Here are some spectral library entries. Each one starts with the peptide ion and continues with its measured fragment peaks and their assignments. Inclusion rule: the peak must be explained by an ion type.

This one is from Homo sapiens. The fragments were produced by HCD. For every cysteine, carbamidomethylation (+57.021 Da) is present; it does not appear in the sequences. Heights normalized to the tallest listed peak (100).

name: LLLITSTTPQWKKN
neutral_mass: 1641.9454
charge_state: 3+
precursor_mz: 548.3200
mass_to_charge: [159.092, 171.078, 187.145, 189.088, 197.130, 198.125, 199.182, 215.140, 226.120, 227.177, 310.214, 328.225, 340.260, 389.252, 400.729, 412.199, 441.309, 575.332, 686.373, 703.388, 800.446, 901.496, 1002.539, 1089.564, 1190.626]
abundance: [2, 2, 5, 2, 4, 2, 100, 9, 15, 55, 5, 8, 11, 14, 5, 7, 2, 23, 7, 2, 50, 7, 5, 7, 7]
ann: ["immonium W", "int(TS-H2O)", "int(IT-CO)", "int(TS)", "int(IT-H2O)", "int(PQ-CO)", "a2", "int(IT)", "int(PQ)", "b2", "int(LIT-H2O)", "int(LIT)", "b3", "y3", "y6++", "int(PQW)", "int(LLIT)", "y4", "y5-NH3", "y5", "y6", "y7", "y8", "y9", "y10"]
Match probability: 90%

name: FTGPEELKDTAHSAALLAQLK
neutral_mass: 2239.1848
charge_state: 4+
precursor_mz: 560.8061
mass_to_charge: [110.072, 120.082, 127.087, 129.103, 130.087, 147.114, 155.083, 199.109, 200.104, 221.130, 225.099, 227.104, 231.114, 242.188, 249.125, 259.095, 260.198, 266.115, 284.125, 288.137, 313.189, 356.147, 370.247, 371.230, 388.257, 413.169, 426.273, 459.295, 469.234, 517.317, 572.379, 645.692, 685.465, 756.502, 769.372, 827.542, 914.573, 1051.632]
abundance: [17, 100, 10, 16, 7, 10, 9, 5, 6, 44, 4, 14, 5, 4, 14, 3, 16, 4, 9, 4, 8, 11, 7, 8, 5, 5, 4, 22, 4, 7, 20, 3, 16, 18, 4, 17, 30, 4]
ann: ["immonium H", "immonium F", "int(GP-CO)", "y1-H2O", "y1-NH3", "y1", "int(GP)", "int(PE-CO)", "int(AQ)", "a2", "int(HS)", "int(PE)", "b2-H2O", "y2-H2O", "b2", "int(EE)", "y2", "int(GPE-H2O)", "int(GPE)", "b3-H2O", "int(LAQ)", "int(PEE)", "y3-H2O", "y3-NH3", "y3", "int(GPEE)", "int(LLAQ)", "y4", "int(PEEL)", "y10-H2O++", "y5", "y18+++", "y6", "y7", "b15-H2O++", "y8", "y9", "y10"]
Match probability: 99%

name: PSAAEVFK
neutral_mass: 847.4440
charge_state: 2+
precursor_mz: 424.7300
mass_to_charge: [120.082, 129.103, 130.087, 147.113, 157.098, 167.082, 185.093, 238.120, 256.131, 272.126, 276.172, 294.183, 300.158, 327.168, 359.158, 393.250, 438.203, 456.212, 504.289, 593.333, 664.370, 733.397, 751.401]
abundance: [50, 100, 55, 63, 52, 25, 37, 20, 17, 23, 16, 83, 23, 17, 34, 35, 6, 8, 5, 14, 46, 7, 90]
ann: ["immonium F", "y1-H2O", "y1-NH3", "y1", "a2", "b2-H2O", "b2", "b3-H2O", "b3", "int(AAE)", "y2-H2O", "y2", "int(AEV)", "b4", "int(SAAE)", "y3", "b5-H2O", "b5", "y4-H2O", "y5", "y6", "y7-H2O", "y7"]
Match probability: 99%

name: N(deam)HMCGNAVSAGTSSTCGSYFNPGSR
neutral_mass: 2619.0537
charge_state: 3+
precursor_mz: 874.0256
mass_to_charge: [133.043, 136.076, 159.077, 175.119, 187.108, 225.098, 253.093, 262.152, 319.172, 384.133, 393.636, 399.200, 416.225, 443.172, 477.683, 486.688, 530.268, 544.167, 550.715, 592.234, 677.337, 715.230, 768.253, 769.238, 786.265, 840.400, 857.340, 867.322, 868.312, 885.334, 927.432, 954.354, 972.367, 984.454, 1025.391, 1043.408, 1100.421, 1127.462, 1144.484, 1183.459, 1184.465, 1201.476, 1245.532, 1270.492, 1332.568, 1419.594, 1577.667, 1578.661]
abundance: [6, 6, 8, 11, 13, 8, 11, 5, 7, 6, 6, 12, 100, 5, 11, 9, 41, 7, 6, 5, 51, 13, 7, 10, 50, 42, 6, 7, 8, 59, 30, 15, 20, 82, 12, 17, 10, 5, 58, 6, 6, 8, 30, 5, 22, 14, 6, 7]
ann: ["immonium C(cam)", "immonium Y", "int(SA)", "y1", "int(VS)", "a2", "b2", "y2", "y3", "b3", "b7++", "y4-NH3", "y4", "b8++", "b9-H2O++", "b9++", "y5", "b4", "b11++", "b12-H2O++", "y6", "b6", "b7-H2O", "b7-NH3", "b7", "y7", "a8", "b8-H2O", "b8-NH3", "b8", "y8", "b9-H2O", "b9", "y9", "b10-H2O", "b10", "b11", "y10-NH3", "y10", "b12-H2O", "b12-H2O isotope", "b12", "y11", "b13-H2O", "y12", "y13", "y15", "y15 isotope"]
Match probability: 98%

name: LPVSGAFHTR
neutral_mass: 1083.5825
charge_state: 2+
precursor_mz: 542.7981
mass_to_charge: [169.134, 175.119, 183.149, 187.108, 197.129, 211.144, 276.167, 284.160, 310.213, 388.197, 396.199, 397.246, 413.225, 437.730, 477.252, 486.257, 560.294, 631.332, 688.353, 757.373, 758.363, 775.384, 856.441, 857.426, 874.453, 971.507]
abundance: [32, 4, 14, 1, 12, 20, 3, 6, 4, 9, 1, 3, 5, 5, 8, 38, 9, 5, 23, 4, 3, 100, 2, 1, 47, 13]
ann: ["int(PV-CO)", "y1", "a2", "int(VS)", "int(PV)", "b2", "y2", "int(PVS)", "b3", "y7++", "y3-NH3", "b4", "y3", "y8++", "y9-H2O++", "y9++", "y4", "y5", "y6", "y7-H2O", "y7-NH3", "y7", "y8-H2O", "y8-NH3", "y8", "y9"]
Match probability: 99%

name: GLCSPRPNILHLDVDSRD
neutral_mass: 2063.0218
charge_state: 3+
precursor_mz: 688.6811
mass_to_charge: [110.072, 133.043, 143.118, 171.113, 199.180, 201.123, 223.155, 227.175, 229.117, 244.139, 251.150, 331.147, 360.153, 377.177, 478.725, 492.203, 498.259, 591.273, 623.330, 706.299, 819.382, 823.933, 824.434, 867.450, 882.424, 947.466, 956.442, 967.514, 995.509, 1080.597, 1108.594]
abundance: [100, 24, 39, 14, 24, 11, 9, 9, 6, 6, 15, 5, 8, 80, 10, 5, 5, 24, 7, 33, 35, 5, 6, 8, 15, 9, 20, 18, 20, 18, 31]
ann: ["immonium H", "immonium C(cam)", "a2", "b2", "int(IL-CO)", "int(LD-CO)", "int(LH-CO)", "int(IL)", "int(LD)", "int(SR)", "int(LH)", "b3", "y3-NH3", "y3", "y8++", "y4", "b9++", "y5", "b11++", "y6", "y7", "y14++", "y14++ isotope", "y15++", "b8", "y16++", "y8", "a9", "b9", "a10", "b10"]
Match probability: 99%